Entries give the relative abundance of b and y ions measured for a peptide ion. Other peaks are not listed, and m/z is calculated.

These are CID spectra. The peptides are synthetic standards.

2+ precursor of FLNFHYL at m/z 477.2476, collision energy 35
261.160|30.0 "b2"
295.165|4.0 "y2"
375.203|5.0 "b3"
403.713|2.0 "y6++"
411.700|5.0 "b6++"
432.224|5.0 "y3"
579.293|11.0 "y4"
659.330|5.0 "b5"
693.336|100.0 "y5"
806.420|6.0 "y6"
822.393|3.0 "b6"

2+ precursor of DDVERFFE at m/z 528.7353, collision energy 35
231.061|17.0 "b2"
295.129|42.0 "y2"
330.130|19.0 "b3"
381.674|2.0 "b6++"
413.708|40.0 "y6++"
442.197|24.0 "y3"
455.209|45.0 "b7++"
459.172|13.0 "b4"
471.222|6.0 "y7++"
598.298|31.0 "y4"
615.273|22.0 "b5"
727.341|72.0 "y5"
762.342|49.0 "b6"
826.409|38.0 "y6"
909.410|100.0 "b7"

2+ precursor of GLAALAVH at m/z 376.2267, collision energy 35
156.077|2.0 "y1"
171.113|33.0 "b2"
242.150|21.0 "b3"
255.145|6.0 "y2"
291.174|11.0 "y6++"
313.187|24.0 "b4"
326.182|24.0 "y3"
347.716|2.0 "y7++"
426.271|25.0 "b5"
439.266|38.0 "y4"
497.308|10.0 "b6"
510.303|37.0 "y5"
581.341|100.0 "y6"
596.377|2.0 "b7"

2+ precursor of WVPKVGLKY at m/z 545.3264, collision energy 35
182.081|7.0 "y1"
286.155|22.0 "b2"
310.176|1.0 "y2"
402.753|20.0 "y7++"
454.789|13.0 "b8++"
480.282|2.0 "y4"
579.350|2.0 "y5"
707.445|2.0 "y6"
780.477|2.0 "b7"
804.498|100.0 "y7"
908.572|9.0 "b8"

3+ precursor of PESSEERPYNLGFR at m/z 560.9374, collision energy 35
227.103|7.0 "b2"
314.135|2.0 "b3"
408.180|2.0 "b7++"
511.780|7.0 "y8++"
530.209|3.0 "b5"
576.301|19.0 "y9++"
640.823|4.0 "y10++"
684.339|9.0 "y11++"
727.855|100.0 "y12++"
792.376|32.0 "y13++"
866.452|2.0 "y7"

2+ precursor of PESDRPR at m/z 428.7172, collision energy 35
175.119|15.0 "y1"
227.103|36.0 "b2"
272.172|59.0 "y2"
314.135|14.0 "b3"
315.670|100.0 "y5++"
341.661|2.0 "b6++"
380.191|14.0 "y6++"
543.300|4.0 "y4"
585.263|19.0 "b5"
630.332|20.0 "y5"
682.315|5.0 "b6"
759.374|6.0 "y6"

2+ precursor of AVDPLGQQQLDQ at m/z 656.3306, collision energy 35
262.103|26.0 "y2"
286.140|26.0 "b3"
375.187|12.0 "y3"
383.193|6.0 "b4"
496.277|62.0 "b5"
503.246|21.0 "y4"
553.298|17.0 "b6"
631.305|98.0 "y5"
681.357|95.0 "b7"
759.363|16.0 "y6"
809.415|26.0 "b8"
816.385|100.0 "y7"
929.469|2.0 "y8"
937.474|28.0 "b9"
1026.521|65.0 "y9"
1050.558|68.0 "b10"
1141.548|1.0 "y10"
1165.585|59.0 "b11"

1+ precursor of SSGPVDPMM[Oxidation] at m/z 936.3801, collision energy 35
297.094|5.0 "y2"
394.146|100.0 "y3"
509.173|48.0 "y4"
543.241|16.0 "b6"
640.294|2.0 "b7"
705.295|29.0 "y6"
762.316|69.0 "y7"
771.334|61.0 "b8"
849.348|1.0 "y8"

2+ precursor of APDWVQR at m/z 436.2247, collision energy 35
169.097|5.0 "b2"
175.119|14.0 "y1"
284.124|13.0 "b3"
294.666|6.0 "y4++"
303.178|11.0 "y2"
352.180|5.0 "y5++"
400.706|100.0 "y6++"
402.246|28.0 "y3"
470.203|7.0 "b4"
569.272|5.0 "b5"
588.325|21.0 "y4"
697.330|8.0 "b6"
703.352|33.0 "y5"
800.405|3.0 "y6"

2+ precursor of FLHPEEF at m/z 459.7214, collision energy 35
166.086|45.0 "y1"
261.160|3.0 "b2"
295.129|5.0 "y2"
312.661|2.0 "b5++"
329.645|2.0 "y5++"
377.182|17.0 "b6++"
398.219|29.0 "b3"
424.171|2.0 "y3"
521.224|24.0 "y4"
624.314|17.0 "b5"
658.283|11.0 "y5"
753.357|100.0 "b6"
771.367|3.0 "y6"

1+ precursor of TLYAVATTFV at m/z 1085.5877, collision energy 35
538.287|2.1 "y5"
548.308|6.4 "b5"
619.345|19.2 "b6"
637.356|4.3 "y6"
708.393|4.3 "y7"
720.393|17.0 "b7"
821.440|36.2 "b8"
871.456|4.3 "y8"
968.509|100.0 "b9"

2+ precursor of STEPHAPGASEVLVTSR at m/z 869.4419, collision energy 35
363.199|1.0 "y3"
462.267|1.0 "y4"
552.241|4.0 "b5"
575.351|1.0 "y5"
593.825|2.0 "y12++"
623.278|23.0 "b6"
662.354|3.0 "y13++"
674.420|2.0 "y6"
710.881|39.0 "y14++"
775.402|1.0 "y15++"
848.390|2.0 "b9"
890.494|3.0 "y8"
961.531|1.0 "y9"
1018.553|2.0 "y10"
1115.605|100.0 "y11"
1163.533|1.0 "b12"
1186.643|17.0 "y12"
1276.617|1.0 "b13"
1323.702|2.0 "y13"
1375.685|3.0 "b14"
1420.754|1.0 "y14"

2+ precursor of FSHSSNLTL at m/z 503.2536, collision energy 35
233.150|35.8 "y2"
235.108|7.6 "b2"
346.234|5.7 "y3"
372.167|13.2 "b3"
387.182|7.6 "b7++"
429.719|28.3 "y8++"
437.706|100.0 "b8++"
459.199|7.6 "b4"
460.277|3.8 "y4"
546.231|1.9 "b5"
547.309|1.9 "y5"
634.341|1.9 "y6"
660.274|7.6 "b6"
773.358|60.4 "b7"
874.405|28.3 "b8"

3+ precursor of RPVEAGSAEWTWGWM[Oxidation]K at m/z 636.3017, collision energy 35
277.158|2.0 "b5++"
294.148|7.0 "y2"
353.230|2.0 "b3"
362.168|6.0 "y5++"
384.704|6.0 "b8++"
412.692|12.0 "y6++"
449.225|26.0 "b9++"
480.228|21.0 "y3"
482.272|3.0 "b4"
505.731|37.0 "y7++"
537.249|55.0 "y4"
542.265|54.0 "b10++"
553.309|3.0 "b5"
570.253|16.0 "y8++"
592.788|100.0 "b11++"
605.771|5.0 "y9++"
610.331|8.0 "b6"
685.828|72.0 "b12++"
697.363|8.0 "b7"
713.316|2.0 "y12++"
714.339|45.0 "b13++"
723.328|60.0 "y5"
768.400|15.0 "b8"
807.378|17.0 "b14++"
824.376|41.0 "y6"
827.372|2.0 "y14++"
875.898|2.0 "y15++"
880.896|68.0 "b15++"
897.442|36.0 "b9"
1010.455|21.0 "y7"
1083.522|7.0 "b10"
1139.498|4.0 "y8"
1184.569|4.0 "b11"